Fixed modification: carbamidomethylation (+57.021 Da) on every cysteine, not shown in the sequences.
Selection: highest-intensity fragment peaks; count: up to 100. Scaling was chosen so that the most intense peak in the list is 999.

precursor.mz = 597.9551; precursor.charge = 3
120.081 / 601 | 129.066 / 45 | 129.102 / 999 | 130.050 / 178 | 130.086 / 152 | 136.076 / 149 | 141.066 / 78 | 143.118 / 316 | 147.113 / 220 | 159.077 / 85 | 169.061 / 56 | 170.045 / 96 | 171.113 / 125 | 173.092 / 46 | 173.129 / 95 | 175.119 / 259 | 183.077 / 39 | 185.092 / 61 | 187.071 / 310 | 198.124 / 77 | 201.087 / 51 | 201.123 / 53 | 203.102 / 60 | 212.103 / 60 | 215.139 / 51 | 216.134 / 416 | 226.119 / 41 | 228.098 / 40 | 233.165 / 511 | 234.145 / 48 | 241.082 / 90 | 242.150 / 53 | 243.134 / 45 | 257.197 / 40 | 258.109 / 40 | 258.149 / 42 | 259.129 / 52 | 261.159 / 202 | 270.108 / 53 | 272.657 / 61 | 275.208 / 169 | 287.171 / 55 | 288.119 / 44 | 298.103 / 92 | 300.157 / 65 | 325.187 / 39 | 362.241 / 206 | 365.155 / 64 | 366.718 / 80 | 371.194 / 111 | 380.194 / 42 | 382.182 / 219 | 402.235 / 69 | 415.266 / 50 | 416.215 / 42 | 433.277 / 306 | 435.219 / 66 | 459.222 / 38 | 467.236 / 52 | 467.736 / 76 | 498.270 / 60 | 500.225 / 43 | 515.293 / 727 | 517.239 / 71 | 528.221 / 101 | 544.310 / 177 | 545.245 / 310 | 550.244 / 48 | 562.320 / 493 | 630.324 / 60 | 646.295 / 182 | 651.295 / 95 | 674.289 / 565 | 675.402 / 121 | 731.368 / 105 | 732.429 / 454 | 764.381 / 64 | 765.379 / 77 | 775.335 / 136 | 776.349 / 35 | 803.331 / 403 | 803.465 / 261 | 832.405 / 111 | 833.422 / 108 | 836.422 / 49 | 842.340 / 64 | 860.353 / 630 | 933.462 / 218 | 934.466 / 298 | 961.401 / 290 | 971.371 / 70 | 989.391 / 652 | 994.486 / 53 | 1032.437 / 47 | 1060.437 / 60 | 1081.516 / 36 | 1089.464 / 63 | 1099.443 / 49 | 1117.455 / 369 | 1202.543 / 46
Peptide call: [-17.0265]-QNRYEEGEAGIEASKK
Estimated probability: 0.99
Matched intensity: 67%; Bond coverage: 13 of 15; Protein match: Glutamate mutase epsilon subunit (glmE, Q73KI2); Residues: 101-116
What each peak is: 147.113 is y(1), 275.208 is y(2), 362.241 is y(3), 433.277 is y(4), 562.320 is y(5), 675.402 is y(6), 732.429 is y(7), 366.718 is y(7)^2, 803.465 is y(8), 402.235 is y(8)^2, 382.182 is b(3), 545.245 is b(4), 674.289 is b(5), 803.331 is b(6), 860.353 is b(7), 989.391 is b(8), 1060.437 is b(9), 1117.455 is b(10), 129.102 is y(1)-18, 130.086 is y(1)-17, 257.197 is y(2)-18, 415.266 is y(4)-18, 544.310 is y(5)-18, 272.657 is y(5)-18^2, 832.405 is y(15)-17^2, 365.155 is b(3)-17, 528.221 is b(4)-17, 842.340 is b(7)-18, 1099.443 is b(10)-18, 646.295 is a(5), 775.335 is a(6), 961.401 is a(8), 1032.437 is a(9), 1089.464 is a(10), 129.066 is internal-AG, 141.066 is internal-AS-18, 143.118 is internal-GI-28, 159.077 is internal-AS, 169.061 is internal-EG-18, 171.113 is internal-GI, 173.092 is internal-EA-28, 183.077 is internal-EA-18, 187.071 is internal-EG, 198.124 is internal-SK-18, 201.087 is internal-EA, 215.139 is internal-IE-28, 216.134 is internal-SK, 242.150 is internal-AGI, 243.134 is internal-IE, 258.109 is internal-GEA, 270.108 is internal-EAS-18, 287.171 is internal-ASK, 288.119 is internal-EAS, 300.157 is internal-GIE, 371.194 is internal-EAGI, 416.215 is internal-EASK, 136.076 is immonium Y

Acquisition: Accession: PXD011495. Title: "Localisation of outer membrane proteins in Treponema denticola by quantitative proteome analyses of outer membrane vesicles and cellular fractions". Sample organism: Treponema denticola ATCC 35405. The sample: strain: ATCC 35405. Enzyme: trypsin. The mass spectrometer was Q Exactive.